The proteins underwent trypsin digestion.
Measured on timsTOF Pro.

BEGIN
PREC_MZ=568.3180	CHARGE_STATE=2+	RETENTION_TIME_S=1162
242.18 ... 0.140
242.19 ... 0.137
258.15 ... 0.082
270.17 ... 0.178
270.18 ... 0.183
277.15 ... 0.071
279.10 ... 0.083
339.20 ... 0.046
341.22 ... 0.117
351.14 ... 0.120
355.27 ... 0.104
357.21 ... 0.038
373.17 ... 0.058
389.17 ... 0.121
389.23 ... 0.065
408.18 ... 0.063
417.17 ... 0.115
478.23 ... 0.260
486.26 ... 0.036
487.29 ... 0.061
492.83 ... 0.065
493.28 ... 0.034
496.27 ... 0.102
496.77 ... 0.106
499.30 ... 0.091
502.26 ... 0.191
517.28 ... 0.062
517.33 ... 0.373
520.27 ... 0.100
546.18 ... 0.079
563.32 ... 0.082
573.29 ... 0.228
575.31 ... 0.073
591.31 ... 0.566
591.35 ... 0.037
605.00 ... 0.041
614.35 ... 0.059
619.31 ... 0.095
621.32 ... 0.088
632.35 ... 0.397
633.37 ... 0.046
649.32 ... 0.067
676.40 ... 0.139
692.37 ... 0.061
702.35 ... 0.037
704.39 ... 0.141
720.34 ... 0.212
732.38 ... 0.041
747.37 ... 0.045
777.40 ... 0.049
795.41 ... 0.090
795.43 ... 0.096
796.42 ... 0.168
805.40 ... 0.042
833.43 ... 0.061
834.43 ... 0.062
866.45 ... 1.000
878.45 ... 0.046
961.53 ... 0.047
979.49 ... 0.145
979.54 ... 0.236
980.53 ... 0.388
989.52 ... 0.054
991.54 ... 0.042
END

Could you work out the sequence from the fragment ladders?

From precursor m/z 568.3180 and charge 2+, the neutral mass comes to 1134.621 Da.

Reading from the C-terminal end, the y series starts at water plus a proton (19.018):
y 389.23: +370.21 = residues not identified by this step
y 517.33: +128.10 = K
y 632.35: +115.02 = D
y 866.45: +234.10 = a gap that fits A + Y, or F + S, or H + P (order open)
y 979.54: +113.09 = L/I
Gap from the last y ion to MH+: 156.09 = V with the terminal +57.02

b ions: N-terminus first, starting mass one proton (1.007):
b2 270.18: +269.17 = a gap that fits L/I + R (order open)
b3 341.22: +71.04 = A
b5 619.31: +278.09 = a gap that fits D + Y, or F + M, or M + M(+15.99) (order open)
b 989.52: +370.21 = residues not identified by this step
Between the last b ion and the whole peptide (MH+ - H2O): 128.10 = K

Between the cleavages of b 341.22 and y 632.35, by the precursor mass: 163.07 = Y
Between the cleavages of b 989.52 and y 389.23, by the precursor mass: 242.11 = a gap that fits E + L/I, or N + Q (order open)

Combined: (+57.02)-VLAYDK(242.11 Da)K. These steps give only the mass of each gap. Any L could be I.

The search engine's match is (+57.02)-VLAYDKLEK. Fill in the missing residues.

Gap 242.11 -> LE (242.127)
Its calculated mass is 1134.628 Da, and the precursor gives 1134.621.

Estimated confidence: fairly confident, 85%
Peak annotations:
mz,ion
258.15,y2-H2O
270.18,b2
341.22,b3
357.21,int(DKL)
389.23,y3
486.26,b4-H2O
517.33,y4
520.27,int(YDKL)
591.31,a5
614.35,y5-H2O
619.31,b5
632.35,y5
777.40,y6-H2O
795.43,y6
866.45,y7
961.53,y8-H2O
979.54,y8
989.52,b8